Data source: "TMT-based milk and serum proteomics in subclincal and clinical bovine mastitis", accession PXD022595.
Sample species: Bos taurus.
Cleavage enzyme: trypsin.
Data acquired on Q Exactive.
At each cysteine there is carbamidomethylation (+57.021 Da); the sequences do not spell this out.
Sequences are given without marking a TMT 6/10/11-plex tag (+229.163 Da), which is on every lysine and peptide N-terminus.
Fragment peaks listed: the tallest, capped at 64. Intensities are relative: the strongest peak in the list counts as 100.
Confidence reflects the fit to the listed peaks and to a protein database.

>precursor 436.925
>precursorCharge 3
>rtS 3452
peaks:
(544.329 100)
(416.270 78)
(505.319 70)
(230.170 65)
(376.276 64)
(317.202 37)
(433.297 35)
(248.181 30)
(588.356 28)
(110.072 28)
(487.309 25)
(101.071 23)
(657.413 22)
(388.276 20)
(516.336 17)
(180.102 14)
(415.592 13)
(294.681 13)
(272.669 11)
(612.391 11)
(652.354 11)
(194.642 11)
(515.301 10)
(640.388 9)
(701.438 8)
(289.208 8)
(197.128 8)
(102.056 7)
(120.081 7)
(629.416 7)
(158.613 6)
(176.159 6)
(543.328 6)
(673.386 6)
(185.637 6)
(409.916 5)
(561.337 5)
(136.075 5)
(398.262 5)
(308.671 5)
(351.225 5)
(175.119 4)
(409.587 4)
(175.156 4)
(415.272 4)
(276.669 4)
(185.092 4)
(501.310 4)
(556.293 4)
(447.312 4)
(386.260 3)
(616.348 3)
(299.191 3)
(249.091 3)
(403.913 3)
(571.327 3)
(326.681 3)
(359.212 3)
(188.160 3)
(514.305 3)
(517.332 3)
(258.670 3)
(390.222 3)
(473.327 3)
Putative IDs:
  SVQLM(+15.99)EK: secure
Modified residues: oxidation on M5
Theoretical neutral mass: 1307.7525 Da
Measured neutral mass: 1307.753 Da
Fragment ions: 376.276 [y1], 505.319 [y2], 652.354 [y3], 326.681 [y3^2], 317.202 [b1], 416.270 [b2], 544.329 [b3], 657.413 [b4], 487.309 [y2-H2O], 588.356 [y3-CH4SO], 294.681 [y3-CH4SO^2], 701.438 [y4-CH4SO], 398.262 [b2-H2O], 640.388 [b4-NH3], 289.208 [a1], 388.276 [a2], 516.336 [a3], 629.416 [a4], 415.592 [p-CH4SO^3], 101.071 [immonium Q], 102.056 [immonium E], 230.170 [intact tag]